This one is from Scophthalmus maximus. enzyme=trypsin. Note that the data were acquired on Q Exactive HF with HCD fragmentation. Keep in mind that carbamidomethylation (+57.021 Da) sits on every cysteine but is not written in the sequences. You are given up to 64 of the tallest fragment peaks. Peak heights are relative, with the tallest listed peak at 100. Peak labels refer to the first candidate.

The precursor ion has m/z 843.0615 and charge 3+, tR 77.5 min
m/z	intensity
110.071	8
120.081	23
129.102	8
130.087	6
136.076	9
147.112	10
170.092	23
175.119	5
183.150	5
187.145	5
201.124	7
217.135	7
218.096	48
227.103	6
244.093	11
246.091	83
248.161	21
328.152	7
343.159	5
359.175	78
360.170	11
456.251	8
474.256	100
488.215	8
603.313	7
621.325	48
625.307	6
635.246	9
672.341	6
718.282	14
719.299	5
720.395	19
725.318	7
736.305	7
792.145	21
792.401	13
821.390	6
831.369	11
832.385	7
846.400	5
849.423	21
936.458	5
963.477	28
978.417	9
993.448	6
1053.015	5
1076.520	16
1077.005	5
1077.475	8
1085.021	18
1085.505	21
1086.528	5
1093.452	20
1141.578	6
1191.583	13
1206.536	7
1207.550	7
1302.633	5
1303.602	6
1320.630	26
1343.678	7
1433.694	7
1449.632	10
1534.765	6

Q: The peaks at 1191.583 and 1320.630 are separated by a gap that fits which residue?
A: The gap comes to 129.047. The residue that fits is glutamate (E), residue mass 129.043.

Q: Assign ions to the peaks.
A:
ion	m/z
y1+	147.11
y2+	248.16
y4+	474.26
y5+	621.33
y6+	720.40
y8+	963.48
y10+	1191.58
y11+	1320.63
y13+	1534.77
y18++	1085.02
b2+	246.09
b3+	359.18
b10+	1207.55
y1-H2O+	129.10
y1-NH3+	130.09
y4-H2O+	456.25
y5-H2O+	603.31
y11-H2O+	1302.63
y11-NH3+	1303.60
y18-CH4SO++	1053.02
a2+	218.10
internal PE	227.10
internal DQ	244.09
internal PET	328.15
internal DLN	343.16
internal PFDQ	488.22
internal PFDQM[+15.9949]	635.25
immonium F	120.08

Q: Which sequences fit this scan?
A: {"NMIPFDQM[+15.9949]TIEDLNEVFPETK": "confident, 99%"}

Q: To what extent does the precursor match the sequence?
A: Calculation gives m/z 843.0626, hence an error of -1.2 ppm.